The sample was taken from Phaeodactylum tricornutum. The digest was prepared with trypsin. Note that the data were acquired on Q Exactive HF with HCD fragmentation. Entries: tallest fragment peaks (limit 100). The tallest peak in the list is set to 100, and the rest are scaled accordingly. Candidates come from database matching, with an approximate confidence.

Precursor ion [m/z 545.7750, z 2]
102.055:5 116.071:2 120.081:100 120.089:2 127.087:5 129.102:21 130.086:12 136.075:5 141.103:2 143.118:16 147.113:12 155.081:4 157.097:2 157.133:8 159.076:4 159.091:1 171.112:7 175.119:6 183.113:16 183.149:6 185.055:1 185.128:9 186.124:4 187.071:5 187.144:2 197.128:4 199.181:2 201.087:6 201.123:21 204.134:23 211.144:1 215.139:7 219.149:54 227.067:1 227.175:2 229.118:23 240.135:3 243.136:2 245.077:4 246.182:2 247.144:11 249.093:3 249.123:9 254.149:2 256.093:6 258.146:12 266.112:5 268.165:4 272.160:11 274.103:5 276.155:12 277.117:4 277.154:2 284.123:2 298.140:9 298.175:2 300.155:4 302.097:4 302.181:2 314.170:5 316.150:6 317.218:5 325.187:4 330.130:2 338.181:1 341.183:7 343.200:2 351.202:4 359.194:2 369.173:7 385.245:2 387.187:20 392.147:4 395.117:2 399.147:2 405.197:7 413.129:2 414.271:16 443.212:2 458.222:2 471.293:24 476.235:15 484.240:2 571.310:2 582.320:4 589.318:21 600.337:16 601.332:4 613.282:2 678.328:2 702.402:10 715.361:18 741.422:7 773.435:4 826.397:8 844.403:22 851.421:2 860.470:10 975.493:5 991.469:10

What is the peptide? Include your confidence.
VFEDEGPLGK (very strong, 99%)

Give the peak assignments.
102.06 -> imm. E, 120.08 -> imm. F, 127.09 -> int(GP-CO), 129.10 -> y1-H2O, 130.09 -> y1-NH3, 143.12 -> int(LG-CO), 147.11 -> y1, 155.08 -> int(GP), 159.08 -> int(EG-CO), 171.11 -> int(LG), 183.15 -> int(PL-CO), 186.12 -> y2-H2O, 187.07 -> int(EG), 204.13 -> y2, 211.14 -> int(PL), 219.15 -> a2, 227.07 -> int(ED-H2O), 245.08 -> int(ED), 247.14 -> b2, 249.12 -> int(FE-CO), 266.11 -> int(EGP-H2O), 268.17 -> int(GPL), 277.12 -> int(FE), 284.12 -> int(EGP), 302.10 -> int(DEG), 317.22 -> y3, 325.19 -> int(GPLG), 392.15 -> int(FED), 414.27 -> y4, 471.29 -> y5, 582.32 -> y6-H2O, 600.34 -> y6, 715.36 -> y7, 826.40 -> y8-H2O, 844.40 -> y8, 991.47 -> y9
Likely also present: LDSAILAEEK/2 at m/z 544.80, with 229.12 -> b2, 276.16 -> y2, 316.15 -> b3, 387.19 -> b4, 405.20 -> y3, 476.24 -> y4, 589.32 -> y5, 702.40 -> y6, 773.44 -> y7, 860.47 -> y8, 975.49 -> y9